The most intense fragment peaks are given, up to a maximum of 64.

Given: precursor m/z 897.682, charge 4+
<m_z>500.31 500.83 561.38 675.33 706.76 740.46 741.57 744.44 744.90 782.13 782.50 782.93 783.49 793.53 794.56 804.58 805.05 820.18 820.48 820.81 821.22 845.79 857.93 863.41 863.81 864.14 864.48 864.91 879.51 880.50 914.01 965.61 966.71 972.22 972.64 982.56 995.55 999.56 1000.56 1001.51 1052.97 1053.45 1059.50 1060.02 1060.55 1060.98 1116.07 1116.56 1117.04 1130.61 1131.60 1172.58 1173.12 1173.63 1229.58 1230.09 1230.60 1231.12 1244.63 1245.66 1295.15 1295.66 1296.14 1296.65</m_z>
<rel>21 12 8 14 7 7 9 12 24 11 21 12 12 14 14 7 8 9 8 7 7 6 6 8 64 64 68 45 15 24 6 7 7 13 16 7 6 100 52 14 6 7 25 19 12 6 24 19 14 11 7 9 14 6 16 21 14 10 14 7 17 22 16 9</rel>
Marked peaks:
y8++	500.31
y4+	561.38
y5+	675.33
b11++	804.58
y8+	999.56
y8+ 13C	1000.56
b15++	1059.50
b16++	1116.07
y9+	1130.61
y9+ 13C	1131.60
b17++	1172.58
b18++	1230.09
y10+	1244.63
y10+ 13C	1245.66
b19++	1295.15
Candidate: ADNNFNK[iTRAQ8plex]EQQNAFYEILNMPNLNEEQR (fairly confident, 90%)
Mods: an iTRAQ 8-plex tag on K7; Chemical formula: C147[13C]7H235N44[15N]O52S; Intensity explained: 31%; Bond coverage: 8 of 26; Protein match: Immunoglobulin G-binding protein A (spa, P38507); Protein positions: 154-180; Species: Staphylococcus aureus; Observed mass: 3586.699 Da

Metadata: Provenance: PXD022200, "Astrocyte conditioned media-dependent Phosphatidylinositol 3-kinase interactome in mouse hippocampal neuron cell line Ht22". The biological material was derived from Mus musculus. Experimental condition: strain: Ht22; material: cells; extract: PI3K p85 immunoprecipitate; mixed channels: astrocyte conditioned media x3, cell-free media x3, blocking-peptide negative control. Protease used: trypsin. Tandem mass spectra were obtained on Orbitrap Fusion by means of CID fragmentation. Fragment masses are of low resolution, good to about 0.5 m/z.